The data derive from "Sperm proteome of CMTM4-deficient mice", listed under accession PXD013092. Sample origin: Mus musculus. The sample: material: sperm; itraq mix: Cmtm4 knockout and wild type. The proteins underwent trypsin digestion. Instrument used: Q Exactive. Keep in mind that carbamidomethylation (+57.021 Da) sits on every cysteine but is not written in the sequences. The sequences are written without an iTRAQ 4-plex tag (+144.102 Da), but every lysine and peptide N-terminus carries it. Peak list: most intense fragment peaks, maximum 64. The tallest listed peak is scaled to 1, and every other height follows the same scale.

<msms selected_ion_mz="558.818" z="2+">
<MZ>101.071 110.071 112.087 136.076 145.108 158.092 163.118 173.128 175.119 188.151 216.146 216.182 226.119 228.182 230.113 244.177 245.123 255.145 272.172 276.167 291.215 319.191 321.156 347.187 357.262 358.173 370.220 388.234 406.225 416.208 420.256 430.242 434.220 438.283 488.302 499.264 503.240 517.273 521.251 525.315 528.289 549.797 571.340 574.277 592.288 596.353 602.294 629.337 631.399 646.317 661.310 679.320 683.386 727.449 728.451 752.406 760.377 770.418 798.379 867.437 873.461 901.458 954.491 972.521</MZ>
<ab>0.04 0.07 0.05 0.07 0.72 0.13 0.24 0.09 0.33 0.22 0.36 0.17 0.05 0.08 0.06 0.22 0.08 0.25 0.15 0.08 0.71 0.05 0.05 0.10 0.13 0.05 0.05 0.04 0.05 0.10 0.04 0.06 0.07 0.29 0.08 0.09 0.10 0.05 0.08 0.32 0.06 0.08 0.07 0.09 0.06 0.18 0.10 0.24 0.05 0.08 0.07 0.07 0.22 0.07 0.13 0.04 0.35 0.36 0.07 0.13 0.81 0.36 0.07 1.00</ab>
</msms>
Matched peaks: y7 at 873.461; intact tag at 145.108; y6 at 760.377; y1 at 175.119; y2-NH3 at 255.145; y5 at 629.337; b1 at 244.177; a1 at 216.182; y2 at 272.172; b2 at 357.262; y1-NH3 at 158.092; b3 at 488.302; b4-H2O at 571.340; y4 at 528.289; R-NH3 immonium at 112.087; TQQ internal at 358.173; Q immonium at 101.071
Best match: VLMTQQPR
Confidence: confident
Runners-up: n/a
Mods: only the fixed ones
Calculated mass: 1115.6243 Da
Bond coverage: 6 of 7
Protein match: H/ACA ribonucleoprotein complex subunit 3 (Nop10, Q9CQS2)
Residues: 54-61
Species: Mus musculus
Precursor neutral mass: 1115.621 Da
Order not shown by the fragments: none